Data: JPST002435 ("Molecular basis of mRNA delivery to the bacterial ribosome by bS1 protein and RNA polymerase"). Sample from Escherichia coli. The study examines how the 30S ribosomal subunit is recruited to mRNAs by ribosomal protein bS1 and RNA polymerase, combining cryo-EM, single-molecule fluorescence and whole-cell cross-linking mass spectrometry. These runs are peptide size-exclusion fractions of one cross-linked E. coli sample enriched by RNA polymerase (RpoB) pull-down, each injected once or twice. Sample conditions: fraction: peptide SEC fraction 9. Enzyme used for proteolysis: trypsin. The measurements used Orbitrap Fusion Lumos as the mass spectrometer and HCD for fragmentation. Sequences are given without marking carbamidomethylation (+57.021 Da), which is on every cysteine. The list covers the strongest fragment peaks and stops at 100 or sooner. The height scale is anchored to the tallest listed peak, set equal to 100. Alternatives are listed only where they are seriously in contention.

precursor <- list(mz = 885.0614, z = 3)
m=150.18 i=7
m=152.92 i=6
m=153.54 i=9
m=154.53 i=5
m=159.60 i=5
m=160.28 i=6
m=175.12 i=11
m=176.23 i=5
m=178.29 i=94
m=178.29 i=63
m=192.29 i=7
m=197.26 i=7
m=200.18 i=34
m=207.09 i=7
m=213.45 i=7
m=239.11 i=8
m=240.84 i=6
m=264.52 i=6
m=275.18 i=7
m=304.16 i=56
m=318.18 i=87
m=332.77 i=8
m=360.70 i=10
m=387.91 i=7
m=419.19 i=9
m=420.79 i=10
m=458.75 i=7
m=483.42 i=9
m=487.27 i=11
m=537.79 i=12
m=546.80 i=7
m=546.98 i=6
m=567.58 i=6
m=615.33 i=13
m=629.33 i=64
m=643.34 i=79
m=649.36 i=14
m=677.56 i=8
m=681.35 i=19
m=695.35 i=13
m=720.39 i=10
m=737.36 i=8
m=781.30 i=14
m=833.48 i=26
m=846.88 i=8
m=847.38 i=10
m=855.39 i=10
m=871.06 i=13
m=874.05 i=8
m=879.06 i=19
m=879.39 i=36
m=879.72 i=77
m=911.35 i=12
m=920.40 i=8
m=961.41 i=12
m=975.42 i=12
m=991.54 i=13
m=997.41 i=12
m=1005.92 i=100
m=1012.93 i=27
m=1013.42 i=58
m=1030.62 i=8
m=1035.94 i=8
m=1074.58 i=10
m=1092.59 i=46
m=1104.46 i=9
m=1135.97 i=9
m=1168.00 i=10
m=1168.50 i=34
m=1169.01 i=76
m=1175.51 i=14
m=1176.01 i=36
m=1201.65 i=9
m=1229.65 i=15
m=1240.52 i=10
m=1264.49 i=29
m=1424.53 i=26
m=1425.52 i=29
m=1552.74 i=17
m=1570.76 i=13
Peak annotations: 175.12 y1 +R, 304.16 y2 +E, 419.19 y3 +D, 629.33 y5 +PI, 961.41 y8 +CGD, 1104.46 y9 +E[Methyl], 1264.49 y10 +C, 1424.53 y11 +C, 781.30 y12^2+ +H, 649.36 b5, 720.39 b6 +A, 360.70 b6^2+, 833.48 b7 +I, 991.54 b9 +SA, 1092.59 b10 +T, 546.80 b10^2+, 1229.65 b11 +H, 615.33 b11^2+, 695.35 b12^2+ +C, 1012.93 b17^2+, 1175.51 b20^2+ +PID, 1240.52 y21-17^2+, 487.27 b9-18^2+, 1074.58 b10-18, 537.79 b10-18^2+, 1201.65 a11, 879.06 p-18^3+, 879.39 p-17^3+, 879.72 p-17^3+ isotope, 1013.42 b17^2+ isotope, 1176.01 b20^2+ isotope, 1425.52 y11 isotope
Candidate sequences:
1) RLNHQAISATHCCE[Methyl]CGDPIDER [0.85]
Modified residues: methylation on E14
Formula: C105H169N37O38S3
Monoisotopic mass: 2652.1591 Da
Share of listed intensity explained: 45%
Cleavages seen: 13 of 21
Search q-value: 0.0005
Precursor neutral mass: 2652.162 Da
Stretches of unproven order: R1-Q5, S8-A9, C15-D17, P18-I19